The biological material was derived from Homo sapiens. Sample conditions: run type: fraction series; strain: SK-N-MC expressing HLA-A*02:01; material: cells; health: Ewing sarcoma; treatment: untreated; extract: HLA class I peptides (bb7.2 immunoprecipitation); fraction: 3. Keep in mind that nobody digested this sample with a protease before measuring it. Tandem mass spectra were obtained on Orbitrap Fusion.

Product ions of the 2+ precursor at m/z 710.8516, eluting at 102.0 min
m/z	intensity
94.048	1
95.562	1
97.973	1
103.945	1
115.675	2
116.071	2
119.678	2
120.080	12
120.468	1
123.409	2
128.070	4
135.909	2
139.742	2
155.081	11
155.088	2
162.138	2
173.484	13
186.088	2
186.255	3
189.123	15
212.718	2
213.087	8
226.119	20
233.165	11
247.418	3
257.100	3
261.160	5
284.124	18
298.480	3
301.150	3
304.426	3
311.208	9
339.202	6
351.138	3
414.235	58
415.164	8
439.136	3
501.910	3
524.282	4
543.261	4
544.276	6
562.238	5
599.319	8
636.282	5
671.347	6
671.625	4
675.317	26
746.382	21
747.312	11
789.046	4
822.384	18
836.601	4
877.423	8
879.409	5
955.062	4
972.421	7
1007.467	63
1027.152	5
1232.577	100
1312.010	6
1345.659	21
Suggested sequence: FLPDAMFGQPGALG
Assignment confidence: 99%
PTMs: none; Theoretical neutral mass: 1419.6857 Da; Precursor error: +2.1 ppm; Matched intensity: 76%; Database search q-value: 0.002; Organism: Homo sapiens; Precursor neutral mass: 1419.689 Da; Residues the ladder does not order: F1-L2, P3-A5, P10-A12
Peaks accounted for:
Imm-F 120.080
PG internal 155.081
GQ internal 186.088
y2 189.123
PD internal 213.087
QP internal 226.119
a2 233.165
b2 261.160
PDA internal 284.124
PGAL internal 339.202
y5 414.235
PDAM internal 415.164
b5 544.276
y7 599.319
b6 675.317
y8 746.382
b7 822.384
y9 877.423
b8 879.409
b9 1007.467
b12 1232.577
b13 1345.659